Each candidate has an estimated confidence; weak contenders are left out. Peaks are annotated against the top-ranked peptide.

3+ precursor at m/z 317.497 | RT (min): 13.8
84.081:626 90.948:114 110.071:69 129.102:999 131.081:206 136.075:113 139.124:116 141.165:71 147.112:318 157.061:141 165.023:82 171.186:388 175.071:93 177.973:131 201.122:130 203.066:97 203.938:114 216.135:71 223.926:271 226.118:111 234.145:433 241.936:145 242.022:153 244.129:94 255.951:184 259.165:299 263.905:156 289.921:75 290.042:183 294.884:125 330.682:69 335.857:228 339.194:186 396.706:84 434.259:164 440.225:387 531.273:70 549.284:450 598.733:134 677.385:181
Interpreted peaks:
147.112	y_1 +K
234.145	y_2 +S
434.259	y_4 +SL
549.284	y_5 +D
677.385	y_6 +K
339.194	y_6²⁺
396.706	y_7²⁺ +D
440.225	y_8²⁺ +S
129.102	y_1-H2O
216.135	y_2-H2O
531.273	y_5-H2O
330.682	y_6-NH3²⁺
131.081	a_2
84.081	imm K-NH3
Assignment: ASDKDSLSK
Posterior probability: 99%
Alternatives: none in contention
Bonds covered: 7 of 8; Source protein: Protein PRRC2C (PRRC2C, Q9Y520); Residues whose order the peaks leave open: S6-L7

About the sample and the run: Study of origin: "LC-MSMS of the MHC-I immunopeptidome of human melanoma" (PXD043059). The sample was prepared from Homo sapiens. Recorded for this sample: extract: MHC class I immunoprecipitated peptides. Measurement was carried out with no protease digestion. Instrument = orbitrap.